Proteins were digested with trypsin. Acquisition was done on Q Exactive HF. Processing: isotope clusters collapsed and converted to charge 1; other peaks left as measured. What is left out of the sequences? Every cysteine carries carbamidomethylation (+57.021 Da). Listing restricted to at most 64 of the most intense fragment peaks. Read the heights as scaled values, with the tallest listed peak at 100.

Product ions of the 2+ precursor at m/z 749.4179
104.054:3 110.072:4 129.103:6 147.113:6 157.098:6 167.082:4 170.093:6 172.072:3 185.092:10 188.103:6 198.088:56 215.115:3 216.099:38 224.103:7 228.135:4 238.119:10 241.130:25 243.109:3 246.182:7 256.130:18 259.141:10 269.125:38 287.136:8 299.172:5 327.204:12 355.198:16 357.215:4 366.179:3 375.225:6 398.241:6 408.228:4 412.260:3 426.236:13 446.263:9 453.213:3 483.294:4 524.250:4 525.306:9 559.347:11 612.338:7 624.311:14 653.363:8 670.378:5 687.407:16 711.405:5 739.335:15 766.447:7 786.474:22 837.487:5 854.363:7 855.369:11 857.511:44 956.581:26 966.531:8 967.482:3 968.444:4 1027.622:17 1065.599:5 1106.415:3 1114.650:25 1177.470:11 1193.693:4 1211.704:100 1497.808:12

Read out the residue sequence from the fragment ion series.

Precursor neutral mass is 1496.821 Da (m/z 749.4179, charge state 2+).

y series read C-terminus first; origin at water plus a proton (19.018):
y1 147.113: +128.095 = K
y2 246.182: +99.069 = V
y3 375.225: +129.043 = E
y4 446.263: +71.038 = A
y5 559.347: +113.084 = L/I
y6 687.407: +128.060 = Q
y7 786.474: +99.067 = V
y8 857.511: +71.037 = A
y9 956.581: +99.070 = V
y10 1027.622: +71.041 = A
y11 1114.650: +87.028 = S
y12 1211.704: +97.054 = P
Gap between the last y ion and the whole peptide (MH+): 286.12 = an unread stretch

We read the b series from the N-terminus, starting from a proton (1.007):
b ion 216.099: +215.092 = a gap (could be N + T, or Q + S, in either order)
b ion 287.136: +71.037 = A

These steps get as far as <215.092>APSAVAVQLAEVK, leaving the gaps open. L = Leu or Ile.

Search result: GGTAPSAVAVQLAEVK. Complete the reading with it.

- GGT: calculated 215.091, observed 215.092
The whole peptide comes to 1496.820 Da, against 1496.821 measured.

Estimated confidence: confident, 99%
Peak annotations:
- 129.103: y1-H2O
- 147.113: y1
- 157.098: int(PS-CO)
- 167.082: int(PS-H2O)
- 185.092: int(PS)
- 188.103: a3
- 198.088: b3-H2O
- 216.099: b3
- 228.135: int(VQ)
- 238.119: int(APS-H2O)
- 246.182: y2
- 256.130: int(APS)
- 259.141: a4
- 269.125: b4-H2O
- 287.136: b4
- 299.172: int(AVQ)
- 355.198: int(PSAV)
- 357.215: y3-H2O
- 366.179: b5-H2O
- 375.225: y3
- 398.241: int(VAVQ)
- 412.260: int(AVQL)
- 426.236: int(PSAVA)
- 446.263: y4
- 453.213: b6-H2O
- 524.250: b7-H2O
- 525.306: int(PSAVAV)
- 559.347: y5
- 670.378: y6-NH3
- 687.407: y6
- 786.474: y7
- 857.511: y8
- 956.581: y9
- 1027.622: y10
- 1114.650: y11
- 1193.693: y12-H2O
- 1211.704: y12